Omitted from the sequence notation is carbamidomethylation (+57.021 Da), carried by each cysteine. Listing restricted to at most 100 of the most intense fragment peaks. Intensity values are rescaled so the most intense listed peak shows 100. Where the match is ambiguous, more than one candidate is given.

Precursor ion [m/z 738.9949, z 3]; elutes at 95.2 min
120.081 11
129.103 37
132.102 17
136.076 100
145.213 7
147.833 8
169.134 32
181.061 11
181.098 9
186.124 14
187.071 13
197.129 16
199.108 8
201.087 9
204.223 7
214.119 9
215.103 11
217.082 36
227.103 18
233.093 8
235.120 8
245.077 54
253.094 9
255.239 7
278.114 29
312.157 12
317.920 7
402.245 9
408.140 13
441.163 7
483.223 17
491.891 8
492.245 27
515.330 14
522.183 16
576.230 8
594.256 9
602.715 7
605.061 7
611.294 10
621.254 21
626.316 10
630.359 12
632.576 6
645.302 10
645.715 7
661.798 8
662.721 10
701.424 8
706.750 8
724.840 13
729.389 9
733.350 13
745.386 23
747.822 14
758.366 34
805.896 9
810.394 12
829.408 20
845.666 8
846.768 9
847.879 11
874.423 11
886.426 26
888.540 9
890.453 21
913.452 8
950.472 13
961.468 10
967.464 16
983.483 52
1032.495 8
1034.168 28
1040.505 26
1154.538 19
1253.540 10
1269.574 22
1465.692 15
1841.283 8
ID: DEYNVEPVDNGPGAFRCYL [almost certain, 99%]
Modified residues: only the fixed ones | Calculated monoisotopic mass: 2213.9688 Da | Precursor mass error: -2.7 ppm | Share of listed intensity explained: 58% | Cleavages seen: 14 of 18 | From protein: Large ribosomal subunit protein uL18 (LOC113492511, A0A7E5VBX4)
Peak annotations: 132.102 y(1); 611.294 y(4); 758.366 y(5); 829.408 y(6); 886.426 y(7); 983.483 y(8); 492.245 y(8) 2+; 1040.505 y(9); 1154.538 y(10); 1269.574 y(11); 1465.692 y(13); 733.350 y(13) 2+; 245.077 b(2); 408.140 b(3); 522.183 b(4); 621.254 b(5); 724.840 y(13)-NH3 2+; 217.082 a(2); 169.134 int(PV-CO); 186.124 int(NV-CO); 197.129 int(PV); 199.108 int(EP-CO); 214.119 int(NV); 215.103 int(VD); 227.103 int(EP); 278.114 int(YN); 312.157 int(PVD); 483.223 int(PVDNG); 120.081 immonium F; 136.076 immonium Y

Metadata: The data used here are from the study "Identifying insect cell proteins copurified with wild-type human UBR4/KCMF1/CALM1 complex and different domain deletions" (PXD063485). The sample was sourced from Trichoplusia ni. Protease used: Asp-N. Mass spectrometer: Orbitrap Exploris 480. Fragmentation method: HCD.